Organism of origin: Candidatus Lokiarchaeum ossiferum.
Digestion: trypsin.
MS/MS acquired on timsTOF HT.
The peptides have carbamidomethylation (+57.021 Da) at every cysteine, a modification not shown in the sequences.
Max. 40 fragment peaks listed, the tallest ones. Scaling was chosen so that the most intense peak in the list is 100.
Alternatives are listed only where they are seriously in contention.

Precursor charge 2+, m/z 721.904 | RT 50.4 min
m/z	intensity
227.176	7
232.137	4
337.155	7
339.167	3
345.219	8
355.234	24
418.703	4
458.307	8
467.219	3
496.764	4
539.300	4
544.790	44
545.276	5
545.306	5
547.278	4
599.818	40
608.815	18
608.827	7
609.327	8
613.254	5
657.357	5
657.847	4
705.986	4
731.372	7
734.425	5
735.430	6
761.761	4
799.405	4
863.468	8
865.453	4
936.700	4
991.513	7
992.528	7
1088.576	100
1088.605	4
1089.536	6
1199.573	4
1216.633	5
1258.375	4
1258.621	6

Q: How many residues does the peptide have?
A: Its length is 12 residues.

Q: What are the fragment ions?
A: 232.14 y2 +GR, 345.22 y3 +I, 458.31 y4 +I, 734.43 y6 +FE, 863.47 y7 +E, 991.51 y8 +Q, 1088.58 y9 +P, 544.79 y9++, 1216.63 y10 +Q, 608.82 y10++, 227.18 b2 +IL, 355.23 b3 +Q, 599.82 y10-H2O++

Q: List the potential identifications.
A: ILQPQEFEIIGR
Reliability: secure, 99%